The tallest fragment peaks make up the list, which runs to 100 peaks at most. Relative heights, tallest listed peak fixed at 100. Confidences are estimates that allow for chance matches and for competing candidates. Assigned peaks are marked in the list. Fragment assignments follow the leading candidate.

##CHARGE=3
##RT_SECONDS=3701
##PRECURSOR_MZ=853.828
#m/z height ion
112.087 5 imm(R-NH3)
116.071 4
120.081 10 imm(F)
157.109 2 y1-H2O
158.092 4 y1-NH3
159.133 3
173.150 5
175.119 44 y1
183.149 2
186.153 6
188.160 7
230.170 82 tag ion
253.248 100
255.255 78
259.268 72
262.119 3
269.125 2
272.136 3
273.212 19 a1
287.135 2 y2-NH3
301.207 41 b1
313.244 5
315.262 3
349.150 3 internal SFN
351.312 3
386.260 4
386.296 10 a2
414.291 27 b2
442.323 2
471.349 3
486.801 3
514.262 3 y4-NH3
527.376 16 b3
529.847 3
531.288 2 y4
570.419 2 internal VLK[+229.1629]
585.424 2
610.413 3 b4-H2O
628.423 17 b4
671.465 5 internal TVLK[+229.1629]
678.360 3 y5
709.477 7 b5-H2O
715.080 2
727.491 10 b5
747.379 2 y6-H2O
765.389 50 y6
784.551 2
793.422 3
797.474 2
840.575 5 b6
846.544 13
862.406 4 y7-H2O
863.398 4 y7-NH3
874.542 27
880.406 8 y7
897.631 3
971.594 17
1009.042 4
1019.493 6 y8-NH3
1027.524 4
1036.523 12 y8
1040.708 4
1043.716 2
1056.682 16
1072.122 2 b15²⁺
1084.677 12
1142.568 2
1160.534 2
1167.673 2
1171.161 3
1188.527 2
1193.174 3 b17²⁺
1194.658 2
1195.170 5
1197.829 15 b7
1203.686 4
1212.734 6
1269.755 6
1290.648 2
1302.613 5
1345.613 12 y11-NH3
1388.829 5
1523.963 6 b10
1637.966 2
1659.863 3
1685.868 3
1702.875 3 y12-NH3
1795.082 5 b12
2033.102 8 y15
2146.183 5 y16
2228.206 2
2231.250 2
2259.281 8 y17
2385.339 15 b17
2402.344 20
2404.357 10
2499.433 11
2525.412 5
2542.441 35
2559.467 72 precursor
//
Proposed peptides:
  [+229.1629]-AILTVLK[+229.1629]PNDRDSFNLER (confident)
Molecular formula: C108[13C]8H193N29[15N]2O33
Cleavages seen: 14 of 17
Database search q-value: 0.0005
Observed mass: 2558.462 Da
Residues the ladder does not order: P8-D10, L16-E17

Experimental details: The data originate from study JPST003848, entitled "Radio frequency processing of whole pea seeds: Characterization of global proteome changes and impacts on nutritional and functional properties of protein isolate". The analysed material came from Lathyrus oleraceus subsp. oleraceus. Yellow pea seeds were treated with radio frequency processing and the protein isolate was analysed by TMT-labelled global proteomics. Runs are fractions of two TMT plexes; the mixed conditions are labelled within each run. Sample details: material: seed protein isolate. enzyme=trypsin. The measurements were made on Q Exactive.